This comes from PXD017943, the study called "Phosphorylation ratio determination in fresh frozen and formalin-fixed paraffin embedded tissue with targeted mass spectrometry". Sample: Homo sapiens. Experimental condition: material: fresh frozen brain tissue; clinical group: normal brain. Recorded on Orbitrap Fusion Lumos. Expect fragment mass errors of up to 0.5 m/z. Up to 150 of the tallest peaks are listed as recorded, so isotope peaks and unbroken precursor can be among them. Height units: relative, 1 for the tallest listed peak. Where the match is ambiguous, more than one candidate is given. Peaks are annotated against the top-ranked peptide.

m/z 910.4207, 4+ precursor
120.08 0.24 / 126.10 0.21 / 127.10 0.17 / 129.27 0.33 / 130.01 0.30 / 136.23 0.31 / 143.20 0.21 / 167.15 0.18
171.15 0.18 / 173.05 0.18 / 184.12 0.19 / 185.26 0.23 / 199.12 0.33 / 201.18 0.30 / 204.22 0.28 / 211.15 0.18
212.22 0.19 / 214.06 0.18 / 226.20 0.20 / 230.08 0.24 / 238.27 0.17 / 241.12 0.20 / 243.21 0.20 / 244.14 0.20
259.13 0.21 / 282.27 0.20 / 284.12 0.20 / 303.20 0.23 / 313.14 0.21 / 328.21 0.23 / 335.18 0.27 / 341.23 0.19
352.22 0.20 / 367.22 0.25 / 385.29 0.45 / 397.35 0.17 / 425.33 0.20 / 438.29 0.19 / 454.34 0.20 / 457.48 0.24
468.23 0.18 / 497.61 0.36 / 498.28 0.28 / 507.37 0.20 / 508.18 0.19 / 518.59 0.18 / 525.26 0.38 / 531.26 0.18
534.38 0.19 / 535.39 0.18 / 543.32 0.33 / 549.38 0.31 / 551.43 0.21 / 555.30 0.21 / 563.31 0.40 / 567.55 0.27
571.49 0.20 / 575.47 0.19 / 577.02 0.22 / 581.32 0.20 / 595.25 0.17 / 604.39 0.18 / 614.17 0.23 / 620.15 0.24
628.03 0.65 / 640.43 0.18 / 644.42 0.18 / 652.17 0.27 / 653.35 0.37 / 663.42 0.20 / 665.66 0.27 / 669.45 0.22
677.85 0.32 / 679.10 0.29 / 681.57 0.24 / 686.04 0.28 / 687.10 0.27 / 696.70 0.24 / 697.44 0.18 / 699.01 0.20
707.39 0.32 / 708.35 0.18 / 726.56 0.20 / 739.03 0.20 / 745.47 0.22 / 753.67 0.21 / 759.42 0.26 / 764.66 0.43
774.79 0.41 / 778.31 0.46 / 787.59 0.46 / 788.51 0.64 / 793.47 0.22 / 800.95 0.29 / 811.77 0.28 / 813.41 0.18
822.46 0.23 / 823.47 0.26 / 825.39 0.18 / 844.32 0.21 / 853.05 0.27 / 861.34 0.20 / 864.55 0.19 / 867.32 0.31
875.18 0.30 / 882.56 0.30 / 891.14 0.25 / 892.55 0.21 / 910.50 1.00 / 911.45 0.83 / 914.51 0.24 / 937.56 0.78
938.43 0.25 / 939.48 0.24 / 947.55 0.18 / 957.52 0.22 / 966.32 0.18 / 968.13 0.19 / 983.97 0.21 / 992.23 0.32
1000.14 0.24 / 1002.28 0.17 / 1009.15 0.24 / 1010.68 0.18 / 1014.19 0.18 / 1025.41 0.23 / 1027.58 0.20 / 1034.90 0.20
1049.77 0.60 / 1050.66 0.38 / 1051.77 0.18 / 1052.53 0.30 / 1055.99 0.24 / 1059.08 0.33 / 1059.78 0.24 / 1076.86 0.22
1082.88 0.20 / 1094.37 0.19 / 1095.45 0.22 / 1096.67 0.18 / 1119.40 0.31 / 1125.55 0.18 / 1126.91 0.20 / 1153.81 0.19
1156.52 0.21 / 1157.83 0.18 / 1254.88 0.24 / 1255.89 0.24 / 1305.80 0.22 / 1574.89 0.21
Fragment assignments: none
Proposed sequence: no confident match
Neutral mass: 3637.654 Da